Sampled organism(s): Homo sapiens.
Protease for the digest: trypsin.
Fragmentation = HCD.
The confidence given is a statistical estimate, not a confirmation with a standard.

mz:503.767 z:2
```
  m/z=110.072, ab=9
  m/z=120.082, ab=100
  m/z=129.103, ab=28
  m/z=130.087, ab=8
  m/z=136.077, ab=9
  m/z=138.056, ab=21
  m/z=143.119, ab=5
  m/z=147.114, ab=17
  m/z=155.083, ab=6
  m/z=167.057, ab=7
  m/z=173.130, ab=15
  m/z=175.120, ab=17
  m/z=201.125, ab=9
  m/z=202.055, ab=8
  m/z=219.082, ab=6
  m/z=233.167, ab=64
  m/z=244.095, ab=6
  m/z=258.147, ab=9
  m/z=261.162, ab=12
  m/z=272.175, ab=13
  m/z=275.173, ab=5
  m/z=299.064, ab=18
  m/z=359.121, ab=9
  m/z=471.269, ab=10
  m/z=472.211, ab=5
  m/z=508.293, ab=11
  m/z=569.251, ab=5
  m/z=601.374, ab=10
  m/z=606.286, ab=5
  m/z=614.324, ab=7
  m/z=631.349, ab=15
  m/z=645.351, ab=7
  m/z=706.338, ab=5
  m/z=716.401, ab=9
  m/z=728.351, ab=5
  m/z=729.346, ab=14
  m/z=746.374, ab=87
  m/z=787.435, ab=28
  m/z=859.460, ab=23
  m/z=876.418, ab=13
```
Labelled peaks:
m/z 120.082: imm(F)
m/z 129.103: y1-H2O
m/z 130.087: y1-NH3
m/z 147.114: y1
m/z 233.167: a2
m/z 244.095: DQ internal
m/z 258.147: y2-NH3
m/z 261.162: b2
m/z 275.173: y2
m/z 359.121: DQN(deam) internal
m/z 472.211: LDQN(deam) internal
m/z 614.324: y5-NH3
m/z 631.349: y5
m/z 729.346: y6-NH3
m/z 746.374: y6
m/z 859.460: y7
Proposed peptides:
#1 FLDQN(deam)LQK (80%)
#2 FLDQ(deam)NLQK (10%)
These differ only in where the modification sits.